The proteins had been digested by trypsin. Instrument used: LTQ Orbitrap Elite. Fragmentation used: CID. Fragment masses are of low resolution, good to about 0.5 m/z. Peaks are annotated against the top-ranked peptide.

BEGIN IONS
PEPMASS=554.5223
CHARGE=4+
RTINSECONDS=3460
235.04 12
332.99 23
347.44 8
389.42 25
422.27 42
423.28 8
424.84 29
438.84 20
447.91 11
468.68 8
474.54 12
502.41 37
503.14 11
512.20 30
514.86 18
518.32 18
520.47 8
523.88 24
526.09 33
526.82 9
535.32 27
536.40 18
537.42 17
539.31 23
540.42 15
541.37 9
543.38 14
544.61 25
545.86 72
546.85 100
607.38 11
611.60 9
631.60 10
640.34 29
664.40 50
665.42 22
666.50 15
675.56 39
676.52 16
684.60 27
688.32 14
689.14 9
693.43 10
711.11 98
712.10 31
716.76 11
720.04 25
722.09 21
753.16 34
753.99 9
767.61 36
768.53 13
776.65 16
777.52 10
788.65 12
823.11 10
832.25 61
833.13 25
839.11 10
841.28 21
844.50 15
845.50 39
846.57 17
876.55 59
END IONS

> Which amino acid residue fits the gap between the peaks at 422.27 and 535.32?
The gap comes to 113.05. The residue that fits is leucine or isoleucine (L/I), residue mass 113.08.

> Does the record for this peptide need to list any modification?
Yes. Modification list: carbamidomethylation on C16.

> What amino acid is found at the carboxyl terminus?
Arginine (R).

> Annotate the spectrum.
539.31 y4
640.34 y5 +T
684.60 y11^2+
720.04 y12^2+ +A
776.65 y13^2+ +I
422.27 b4
535.32 b5 +L
664.40 b6 +E
389.42 b7^2+ +I
424.84 b8^2+ +A
631.60 b11^2+ +QRE
688.32 b12^2+ +N
753.16 b13^2+ +E
502.41 b13^3+
788.65 b14^2+ +A
526.09 b14^3+
839.11 b15^2+ +T
518.32 b5-NH3 or y13^3+
423.28 b4 iso1
665.42 b6 iso1

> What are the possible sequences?
HGNILEIAQRENEATC(cam)FGR (99%)

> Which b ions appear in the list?
b4, b5, b6, b7, b8, b11, b12, b13, b14 and b15.

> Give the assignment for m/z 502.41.
m/z 502.41 is identified as b13^3+, representing the first 13 residues (HGNILEIAQRENE), charge 3+.

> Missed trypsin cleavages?
Uncut after R10; total 1.

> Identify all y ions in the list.
y4, y5, y11, y12 and y13.